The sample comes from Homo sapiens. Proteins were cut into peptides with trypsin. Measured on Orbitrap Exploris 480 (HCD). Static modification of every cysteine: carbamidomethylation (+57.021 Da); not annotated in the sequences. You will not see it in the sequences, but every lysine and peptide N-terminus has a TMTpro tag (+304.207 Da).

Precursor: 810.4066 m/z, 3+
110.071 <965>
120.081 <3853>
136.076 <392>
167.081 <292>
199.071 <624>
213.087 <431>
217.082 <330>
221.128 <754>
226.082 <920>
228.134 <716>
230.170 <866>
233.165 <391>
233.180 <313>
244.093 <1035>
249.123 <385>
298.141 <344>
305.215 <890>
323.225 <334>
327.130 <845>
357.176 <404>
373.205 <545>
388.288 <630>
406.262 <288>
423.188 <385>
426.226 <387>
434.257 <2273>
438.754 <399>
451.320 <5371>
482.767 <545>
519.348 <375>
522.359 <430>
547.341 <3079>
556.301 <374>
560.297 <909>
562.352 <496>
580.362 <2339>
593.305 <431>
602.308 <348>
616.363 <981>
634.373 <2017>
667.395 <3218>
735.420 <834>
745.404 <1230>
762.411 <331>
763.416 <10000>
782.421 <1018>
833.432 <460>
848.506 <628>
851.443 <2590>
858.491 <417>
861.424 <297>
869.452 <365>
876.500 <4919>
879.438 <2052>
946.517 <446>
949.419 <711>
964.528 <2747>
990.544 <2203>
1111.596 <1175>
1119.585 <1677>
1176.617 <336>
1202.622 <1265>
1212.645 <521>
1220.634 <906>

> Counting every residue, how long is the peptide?
15 residues.

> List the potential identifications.
EISELNETFLS(ph)DSEK (0.99)

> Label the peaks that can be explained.
451.320 -> y(1), 580.362 -> y(2), 667.395 -> y(3), 782.421 -> y(4), 949.419 -> y(5), 434.257 -> b(1), 547.341 -> b(2), 634.373 -> b(3), 763.416 -> b(4), 876.500 -> b(5), 990.544 -> b(6), 1119.585 -> b(7), 1220.634 -> b(8), 562.352 -> y(2)-H2O, 851.443 -> y(5)-H3PO4, 426.226 -> y(5)-H3PO4++, 964.528 -> y(6)-H3PO4, 482.767 -> y(6)-H3PO4++, 1111.596 -> y(7)-H3PO4, 556.301 -> y(7)-H3PO4++, 1212.645 -> y(8)-H3PO4, 616.363 -> b(3)-H2O, 745.404 -> b(4)-H2O, 858.491 -> b(5)-H2O, 1202.622 -> b(8)-H2O, 406.262 -> a(1), 519.348 -> a(2), 735.420 -> a(4), 848.506 -> a(5), 199.071 -> int(SE-H2O), 217.082 -> int(SE), 221.128 -> int(TF-CO), 226.082 -> int(NE-H2O), 228.134 -> int(LN), 244.093 -> int(NE), 249.123 -> int(TF), 357.176 -> int(ELN), 120.081 -> F immonium, 305.215 -> tag ion

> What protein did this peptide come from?
GRIP and coiled-coil domain-containing protein 2 (GCC2, Q8IWJ2), residues 436 to 450.